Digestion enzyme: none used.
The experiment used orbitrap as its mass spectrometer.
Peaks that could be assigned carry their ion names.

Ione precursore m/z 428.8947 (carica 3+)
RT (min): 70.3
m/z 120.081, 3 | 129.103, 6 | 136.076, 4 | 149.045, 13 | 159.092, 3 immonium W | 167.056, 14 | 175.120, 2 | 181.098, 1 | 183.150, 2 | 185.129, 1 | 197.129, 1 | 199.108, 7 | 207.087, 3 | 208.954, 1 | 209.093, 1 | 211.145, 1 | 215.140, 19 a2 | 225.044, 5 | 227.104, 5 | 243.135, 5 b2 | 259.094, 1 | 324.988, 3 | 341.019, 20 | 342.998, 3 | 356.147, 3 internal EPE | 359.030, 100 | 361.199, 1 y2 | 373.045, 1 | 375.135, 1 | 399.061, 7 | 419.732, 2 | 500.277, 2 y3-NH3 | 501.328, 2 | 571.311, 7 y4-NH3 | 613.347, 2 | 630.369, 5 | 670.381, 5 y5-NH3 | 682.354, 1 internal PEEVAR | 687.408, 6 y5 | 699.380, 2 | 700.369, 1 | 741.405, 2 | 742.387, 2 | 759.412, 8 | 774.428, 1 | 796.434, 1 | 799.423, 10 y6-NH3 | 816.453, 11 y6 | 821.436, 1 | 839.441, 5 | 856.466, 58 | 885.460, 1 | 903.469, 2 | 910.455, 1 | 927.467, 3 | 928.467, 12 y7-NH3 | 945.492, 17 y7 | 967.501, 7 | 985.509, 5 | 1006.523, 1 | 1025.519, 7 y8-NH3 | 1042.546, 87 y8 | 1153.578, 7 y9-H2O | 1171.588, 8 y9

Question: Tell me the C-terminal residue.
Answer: It is tryptophan (W).

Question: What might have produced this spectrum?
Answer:
- IEPEEVARRW	99%

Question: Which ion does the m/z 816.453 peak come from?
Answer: The identity of the m/z 816.453 peak is y6: the last 6 residues (EVARRW), charge 1+.

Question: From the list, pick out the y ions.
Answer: y2, y5, y6, y7, y8 and y9.

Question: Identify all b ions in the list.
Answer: b2.